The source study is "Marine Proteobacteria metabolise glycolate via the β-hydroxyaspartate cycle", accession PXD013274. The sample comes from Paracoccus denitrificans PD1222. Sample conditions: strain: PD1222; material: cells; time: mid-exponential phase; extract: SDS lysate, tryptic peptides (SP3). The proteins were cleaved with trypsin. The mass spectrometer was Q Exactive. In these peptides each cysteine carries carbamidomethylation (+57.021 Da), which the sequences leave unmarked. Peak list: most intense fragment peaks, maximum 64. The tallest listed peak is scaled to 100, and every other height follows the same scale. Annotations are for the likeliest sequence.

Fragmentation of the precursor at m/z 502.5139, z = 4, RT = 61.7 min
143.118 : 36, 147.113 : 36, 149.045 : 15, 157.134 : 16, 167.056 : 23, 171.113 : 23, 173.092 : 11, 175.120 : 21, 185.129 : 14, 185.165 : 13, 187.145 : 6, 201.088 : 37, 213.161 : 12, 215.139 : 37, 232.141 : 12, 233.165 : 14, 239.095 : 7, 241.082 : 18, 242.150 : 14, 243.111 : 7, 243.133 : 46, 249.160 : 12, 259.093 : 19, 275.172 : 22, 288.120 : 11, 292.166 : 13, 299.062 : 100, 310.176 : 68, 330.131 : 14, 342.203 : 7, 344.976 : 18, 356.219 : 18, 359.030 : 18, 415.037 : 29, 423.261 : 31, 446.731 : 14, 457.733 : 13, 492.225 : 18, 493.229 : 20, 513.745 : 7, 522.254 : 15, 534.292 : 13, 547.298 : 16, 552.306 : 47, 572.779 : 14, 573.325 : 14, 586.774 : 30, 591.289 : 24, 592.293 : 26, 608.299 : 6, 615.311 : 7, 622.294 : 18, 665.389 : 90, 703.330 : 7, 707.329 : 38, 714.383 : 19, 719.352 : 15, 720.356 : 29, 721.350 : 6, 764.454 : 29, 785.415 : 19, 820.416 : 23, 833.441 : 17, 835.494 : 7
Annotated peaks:
* 147.113 = y1
* 292.166 = y2-H2O
* 310.176 = y2
* 330.131 = int. AEE
* 342.203 = int. VLE
* 356.219 = int. LEI
* 423.261 = y3
* 457.733 = b8²⁺
* 513.745 = b9-NH3²⁺
* 522.254 = b9²⁺
* 534.292 = y4-H2O
* 547.298 = y9²⁺
* 552.306 = y4
* 586.774 = b10²⁺
* 615.311 = b5
* 622.294 = b11²⁺
* 665.389 = y5
* 714.383 = b6
* 764.454 = y6
* 785.415 = b7
* 835.494 = y7
ID: KDKDQVAEEEAVLEIYK [99%]
Modifications: none; Precursor mass error: +2.8 ppm; Explained intensity: 37%; Backbone bonds with an ion: 12 of 16; Order not shown by the fragments: K1-Q5